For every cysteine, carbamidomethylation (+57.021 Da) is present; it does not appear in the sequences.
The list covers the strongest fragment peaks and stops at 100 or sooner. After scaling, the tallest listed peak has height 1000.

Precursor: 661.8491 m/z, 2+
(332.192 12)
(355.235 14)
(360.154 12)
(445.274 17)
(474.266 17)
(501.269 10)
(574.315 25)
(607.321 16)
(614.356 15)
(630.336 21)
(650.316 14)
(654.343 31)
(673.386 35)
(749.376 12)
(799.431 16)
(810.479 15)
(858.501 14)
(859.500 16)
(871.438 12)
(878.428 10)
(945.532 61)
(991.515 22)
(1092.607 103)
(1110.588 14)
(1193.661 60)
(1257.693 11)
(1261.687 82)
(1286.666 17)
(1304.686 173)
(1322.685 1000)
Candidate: ETFSGKVELQGK
Conf.: 99%
Molecular formula: C58H95N15O20
Theoretical neutral mass: 1321.6878 Da
Error: -3.1 ppm
Share of listed intensity explained: 74%
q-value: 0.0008
Taxon: Homo sapiens
Annotation:
- y3+, 332.19
- b3-H2O+, 360.15
- y4+, 445.27
- y5+, 574.32
- b6+, 650.32
- y6+, 673.39
- b7+, 749.38
- y8+, 858.50
- b8+, 878.43
- y9+, 945.53
- b9+, 991.52
- y10+, 1092.61
- y11+, 1193.66
- precursor+, 1322.69

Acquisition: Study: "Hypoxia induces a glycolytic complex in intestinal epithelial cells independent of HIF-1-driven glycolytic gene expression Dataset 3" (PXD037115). In terms of species, the sample is from Homo sapiens. Sample details: strain: Caco-2; material: cells. The enzyme used for digestion was trypsin. The instrument in this experiment was Q Exactive. Processing: isotope clusters collapsed and converted to charge 1; other peaks left as measured.